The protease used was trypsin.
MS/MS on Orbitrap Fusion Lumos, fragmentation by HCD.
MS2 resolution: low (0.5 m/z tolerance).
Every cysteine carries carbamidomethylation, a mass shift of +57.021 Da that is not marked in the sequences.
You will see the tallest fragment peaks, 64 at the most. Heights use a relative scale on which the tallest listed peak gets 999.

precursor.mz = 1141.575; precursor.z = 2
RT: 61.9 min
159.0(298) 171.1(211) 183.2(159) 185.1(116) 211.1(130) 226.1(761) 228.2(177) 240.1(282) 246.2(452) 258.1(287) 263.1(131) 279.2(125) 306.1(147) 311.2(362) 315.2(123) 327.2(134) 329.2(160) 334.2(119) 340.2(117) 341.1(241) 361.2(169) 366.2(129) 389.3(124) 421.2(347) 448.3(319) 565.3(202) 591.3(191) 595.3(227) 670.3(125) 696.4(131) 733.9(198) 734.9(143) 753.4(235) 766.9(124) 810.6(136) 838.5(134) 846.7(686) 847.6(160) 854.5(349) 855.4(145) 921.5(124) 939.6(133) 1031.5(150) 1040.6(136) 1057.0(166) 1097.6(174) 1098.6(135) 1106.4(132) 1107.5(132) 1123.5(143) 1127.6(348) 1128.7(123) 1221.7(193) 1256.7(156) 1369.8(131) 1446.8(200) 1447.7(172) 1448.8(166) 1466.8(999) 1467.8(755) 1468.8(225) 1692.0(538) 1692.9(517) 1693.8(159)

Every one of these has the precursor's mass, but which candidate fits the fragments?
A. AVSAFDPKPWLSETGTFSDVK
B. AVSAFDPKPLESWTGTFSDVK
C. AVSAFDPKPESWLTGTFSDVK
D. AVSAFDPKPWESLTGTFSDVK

Option B.

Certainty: 0.99
Peaks accounted for:
y13	1466.8
y13 iso1	1467.8
y15(2+)	846.7
y15	1692.0
y15 iso1	1692.9
y2	246.2
b4-H2O	311.2
y8	854.5
y10	1127.6
y4	448.3
imm(W)	159.0
b3	258.1
b3-H2O	240.1
y7	753.4
y5	595.3
b2	171.1
y13(2+)	733.9
b6	591.3
y2-H2O	228.2
y3	361.2
b4	329.2
y11	1256.7
y8 iso1	855.4
y9	1040.6
y6	696.4
y12	1369.8
b7-H2O	670.3
y10 iso1	1128.7